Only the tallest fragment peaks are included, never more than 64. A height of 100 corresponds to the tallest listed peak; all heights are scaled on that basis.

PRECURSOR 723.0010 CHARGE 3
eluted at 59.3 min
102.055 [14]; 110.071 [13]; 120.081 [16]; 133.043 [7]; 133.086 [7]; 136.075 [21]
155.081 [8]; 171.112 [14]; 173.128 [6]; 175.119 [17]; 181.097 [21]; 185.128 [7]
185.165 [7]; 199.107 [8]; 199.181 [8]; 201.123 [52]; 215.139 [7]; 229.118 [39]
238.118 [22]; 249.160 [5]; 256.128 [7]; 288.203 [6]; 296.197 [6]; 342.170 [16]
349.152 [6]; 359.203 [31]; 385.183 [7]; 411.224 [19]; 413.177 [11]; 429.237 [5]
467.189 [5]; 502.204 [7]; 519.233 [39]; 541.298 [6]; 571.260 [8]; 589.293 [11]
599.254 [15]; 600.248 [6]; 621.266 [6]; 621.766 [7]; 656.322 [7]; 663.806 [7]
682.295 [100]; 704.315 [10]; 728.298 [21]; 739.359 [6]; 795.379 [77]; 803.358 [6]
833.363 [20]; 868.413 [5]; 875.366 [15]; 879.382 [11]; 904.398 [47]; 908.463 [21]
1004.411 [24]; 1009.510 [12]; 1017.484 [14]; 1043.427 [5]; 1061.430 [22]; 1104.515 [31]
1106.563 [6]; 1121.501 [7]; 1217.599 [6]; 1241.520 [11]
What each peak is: 175.119 [y(1) +R] | 359.203 [y(3) +PS] | 519.233 [y(4) +C[Carbamidomethyl]] | 682.295 [y(5) +Y] | 795.379 [y(6) +I] | 908.463 [y(7) +I] | 1009.510 [y(8) +T] | 1106.563 [y(9) +P] | 413.177 [b(4)] | 599.254 [b(5) +W] | 728.298 [b(6) +E] | 875.366 [b(7) +F] | 1004.411 [b(8) +E] | 1061.430 [b(9) +G] | 502.204 [y(4)-NH3] | 1043.427 [b(9)-H2O] | 1241.520 [b(11)-H2O] | 621.266 [b(11)-H2O 2+] | 385.183 [a(4)] | 571.260 [a(5)] | 155.081 [internal-GP] | 171.112 [internal-PT-CO] | 181.097 [internal-PT-H2O] | 199.107 [internal-PT] | 215.139 [internal-TI] | 238.118 [internal-GPT-H2O] | 256.128 [internal-GPT] | 102.055 [imm(E)] | 110.071 [imm(H)] | 120.081 [imm(F)] | 133.043 [imm(C(cam))] | 136.075 [imm(Y)] | 621.766 [b(11)-H2O 2+ isotope]
Putative IDs:
1. TSSHWEFEGPTIIYC[Carbamidomethyl]PSR 99%
Mods: carbamidomethylation on C15
Chemical formula: C97H139N25O30S
Calculated monoisotopic mass: 2165.9840 Da
Share of listed intensity explained: 61%
Cleavages seen: 13 of 17
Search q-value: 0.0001
Source protein: Bifunctional 3'-5' exonuclease/ATP-dependent helicase WRN (WRN, Q14191)
Species: Homo sapiens
Precursor neutral mass: 2165.981 Da
Order taken from the database: T1-H4, P16-S17

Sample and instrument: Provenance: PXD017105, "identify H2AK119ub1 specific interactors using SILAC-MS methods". The sample was obtained from Homo sapiens. The protein sample was treated with trypsin for digestion. The peptide ions were fragmented by HCD; the mass spectrometer was Q Exactive.